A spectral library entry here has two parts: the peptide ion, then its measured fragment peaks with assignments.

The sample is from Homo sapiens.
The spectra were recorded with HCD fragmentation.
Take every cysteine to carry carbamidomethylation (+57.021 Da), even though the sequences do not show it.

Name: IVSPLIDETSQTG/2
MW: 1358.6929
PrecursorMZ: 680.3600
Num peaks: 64
136.077 20
157.134 8
159.077 11 y2-H2O+
177.088 100 y2+
183.150 7 internal PL-CO
185.093 7 internal SP
185.166 55 a2+
187.109 6 internal VS
211.145 11 internal PL
213.088 6
213.161 76 b2+
216.100 15 internal SQ
287.136 14 y3-H2O+
288.120 8 y3-NH3+
298.178 18 internal SPL
300.194 45 b3+
305.148 20 y3+
317.148 12 internal TSQ
324.229 14 internal PLI
346.126 12 internal DET
374.170 9 y4-H2O+
375.154 7 y4-NH3+
384.720 6
392.178 9 y4+
397.246 7 b4+
411.262 14 internal SPLI
437.316 7
439.259 15 internal PLID
482.337 8 a5+
484.773 7
493.231 12 y5+
510.335 33 b5+
521.761 11
524.347 13
526.292 7
536.763 10
543.207 12
558.801 13
561.216 18
565.278 19
595.422 9 a6+
605.405 8 b6-H2O+
622.271 8 y6+
623.417 63 b6+
644.258 8
655.335 7
662.265 19
671.357 6 p-H2O++
719.289 24 y7-H2O+
737.300 15 y7+
738.442 8 b7+
756.381 7
760.903 7
768.436 16
804.341 13
867.495 10 b8+
867.922 6
985.492 7
1042.514 13 y10-H2O+
1060.529 9 y10+
1072.531 7
1129.545 14 y11-H2O+
1165.611 8 b11-H2O+
1183.629 8 b11+
Conf.: confident, 99%

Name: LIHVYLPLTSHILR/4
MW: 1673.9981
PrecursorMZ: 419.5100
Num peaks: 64
110.072 25 imm H
136.076 27 imm Y
149.024 14
166.062 3
175.120 16 y1+
183.150 52 internal LP-CO
187.145 3 internal LT-CO
199.181 5 a2+
209.141 7 internal HV-CO
211.145 22 internal LP
215.140 4 internal LT
223.157 4 internal IH-CO
225.100 5 internal SH
235.145 4 internal VY-CO
237.135 14 internal HV
249.161 4
251.151 12 internal IH
254.649 5
263.140 4 internal VY
269.678 21 y4++
279.145 3
288.204 17 y2+
299.691 27
312.193 6 internal PLT
312.860 33 y8+++
326.148 7 internal TSH
338.183 3 internal SHI
346.227 6 b3-H2O+
350.220 9 internal IHV
354.713 6 y6-H2O++
356.233 10
363.718 24 y6++
364.236 54 b3+
368.710 4
378.215 6
382.189 9
400.198 8 internal HVY
401.289 26 y3+
411.250 4
432.299 7
435.310 8 a4+
439.230 5 internal LTSH
459.782 16 y8-H2O++
463.305 47 b4+
468.787 51 y8++
482.279 6
485.290 4
513.285 14 internal IHVY
527.300 5
531.367 4
538.348 21 y4+
541.279 8
552.316 4
598.375 16 a5+
625.381 41 y5+
626.371 59 b5+
682.401 4
708.412 4 y6-H2O+
709.411 5
726.429 100 y6+
739.454 10 b6+
821.502 4 y7-H2O+
839.513 32 y7+
936.568 7 y8+
Conf.: confident, 99%

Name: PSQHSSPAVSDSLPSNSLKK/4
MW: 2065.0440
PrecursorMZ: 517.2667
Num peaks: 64
129.102 30 y1-H2O+
130.086 4 y1-NH3+
136.076 6
147.113 6 y1+
157.097 5 a2+
169.097 7 internal PA
175.119 6
185.092 5 b2+
189.087 5
203.066 10 internal SD
211.611 4
225.608 5 b4++
237.123 7
272.087 14 internal SDS-H2O
275.208 5 y2+
278.148 4
290.099 12 internal SDS
299.062 5
303.636 9 b6-H2O++
312.641 5 b6++
342.195 4
366.096 9
378.224 5 y7-H2O++
382.688 6
386.167 6 internal PSNS
387.229 54 y7++
387.683 3 b8-H2O++
388.182 4
396.684 25 b8++
422.216 4 a4+
432.221 13
437.217 5 b9-H2O++
446.220 24 b9++
450.210 6 b4+
458.237 4
470.226 5 internal PAVSD
472.253 6
475.324 4 y4+
480.728 6 b10-H2O++
481.239 10
489.738 8 b10++
499.251 7 internal PSNSL
538.243 12 b11-H2O++
547.247 27 b11++
555.288 56
557.261 4
581.760 15 b12-H2O++
589.365 5 y5+
590.765 17 b12++
603.763 5
606.267 6 b6-H2O+
624.272 12 b6+
627.347 7 internal PSNSLK
641.326 5
645.356 5
676.398 19 y6+
700.360 5
721.895 5 y14++
755.440 6 y7-H2O+
773.451 100 y7+
792.364 32 b8+
886.532 4 y8+
891.431 14 b9+
1175.635 5 y11+
Conf.: confident, 99%